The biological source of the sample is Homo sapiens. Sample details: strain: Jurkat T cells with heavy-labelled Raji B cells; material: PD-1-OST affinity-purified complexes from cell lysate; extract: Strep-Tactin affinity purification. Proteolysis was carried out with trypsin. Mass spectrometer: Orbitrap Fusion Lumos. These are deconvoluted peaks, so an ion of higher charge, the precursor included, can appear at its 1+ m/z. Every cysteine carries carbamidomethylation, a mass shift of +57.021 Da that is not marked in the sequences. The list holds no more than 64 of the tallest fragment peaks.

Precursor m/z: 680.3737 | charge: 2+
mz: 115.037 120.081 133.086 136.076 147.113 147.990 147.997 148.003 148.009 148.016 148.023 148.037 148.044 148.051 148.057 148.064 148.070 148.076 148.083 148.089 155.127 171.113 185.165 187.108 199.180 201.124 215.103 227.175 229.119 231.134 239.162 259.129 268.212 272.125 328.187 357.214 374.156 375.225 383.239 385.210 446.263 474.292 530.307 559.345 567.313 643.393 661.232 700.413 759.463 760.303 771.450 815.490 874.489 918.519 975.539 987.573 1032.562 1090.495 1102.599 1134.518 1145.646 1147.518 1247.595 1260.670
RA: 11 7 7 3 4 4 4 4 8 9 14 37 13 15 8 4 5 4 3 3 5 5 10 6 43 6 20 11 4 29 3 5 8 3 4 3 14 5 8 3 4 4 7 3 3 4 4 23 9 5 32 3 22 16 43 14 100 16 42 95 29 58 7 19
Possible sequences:
1. VDLGGFAGLFDLK[+8.0142] (almost certain, 99%)
Chemical formula: C58[13C]6H98N12[15N]2O18; Theoretical neutral mass: 1358.7326 Da; Share of listed intensity explained: 37%; Protein match: Trifunctional purine biosynthetic protein adenosine-3 (GART, P22102); Location: 468-480; Order not fixed by the main ion series: none
Ions assigned:
m/z 1032.56: y10
m/z 975.54: y9
m/z 771.45: y7
m/z 1145.65: y11
m/z 700.41: y6
m/z 215.10: b2
m/z 1260.67: y12
m/z 918.52: y8
m/z 383.24: y3
m/z 268.21: y2
m/z 530.31: y4
m/z 120.08: imm. F
m/z 187.11: a2
m/z 155.13: y1
m/z 643.39: y5
m/z 328.19: b3
m/z 385.21: b4
m/z 357.21: a4